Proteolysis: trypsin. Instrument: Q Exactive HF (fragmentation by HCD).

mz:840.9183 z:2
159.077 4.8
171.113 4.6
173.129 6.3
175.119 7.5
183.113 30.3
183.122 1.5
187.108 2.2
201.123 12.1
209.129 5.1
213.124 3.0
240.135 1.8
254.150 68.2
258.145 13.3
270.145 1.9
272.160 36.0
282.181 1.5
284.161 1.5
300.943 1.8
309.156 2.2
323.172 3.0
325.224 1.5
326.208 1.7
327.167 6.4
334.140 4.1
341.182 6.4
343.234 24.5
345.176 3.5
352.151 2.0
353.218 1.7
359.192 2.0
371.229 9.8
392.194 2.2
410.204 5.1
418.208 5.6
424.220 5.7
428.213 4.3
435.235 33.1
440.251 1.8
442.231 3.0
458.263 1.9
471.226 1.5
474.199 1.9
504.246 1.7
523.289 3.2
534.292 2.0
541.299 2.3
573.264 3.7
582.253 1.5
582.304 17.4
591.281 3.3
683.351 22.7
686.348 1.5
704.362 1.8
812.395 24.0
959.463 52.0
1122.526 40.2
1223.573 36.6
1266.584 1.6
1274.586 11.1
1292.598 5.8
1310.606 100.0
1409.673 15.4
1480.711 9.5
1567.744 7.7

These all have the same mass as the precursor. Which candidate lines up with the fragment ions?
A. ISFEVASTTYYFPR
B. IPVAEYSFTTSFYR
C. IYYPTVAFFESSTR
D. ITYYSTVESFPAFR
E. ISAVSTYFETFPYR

E
Per candidate, the matched b and y ions number 6 for A, 2 for B, 2 for C, 2 for D and 16 for E.

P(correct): 99%
Peak assignments:
y1: 175.119
y3: 435.235
y4: 582.304
y5: 683.351
y6: 812.395
y7: 959.463
y8: 1122.526
y9: 1223.573
y10: 1310.606
y11: 1409.673
y12: 1480.711
y13: 1567.744
b2: 201.123
b3: 272.160
b4: 371.229
b5: 458.263
y3-NH3: 418.208
y7-H2O(2+): 471.226
y10-H2O: 1292.598
b2-H2O: 183.113
b3-H2O: 254.150
b4-H2O: 353.218
b5-H2O: 440.251
b6-H2O: 541.299
b7-H2O: 704.362
a2: 173.129
a4: 343.234
internal SA: 159.077
internal AV: 171.113
internal VS: 187.108
internal SAV-H2O: 240.135
internal SAV: 258.145
internal STY-H2O: 334.140
internal SAVS: 345.176
internal STY: 352.151
internal AVST: 359.192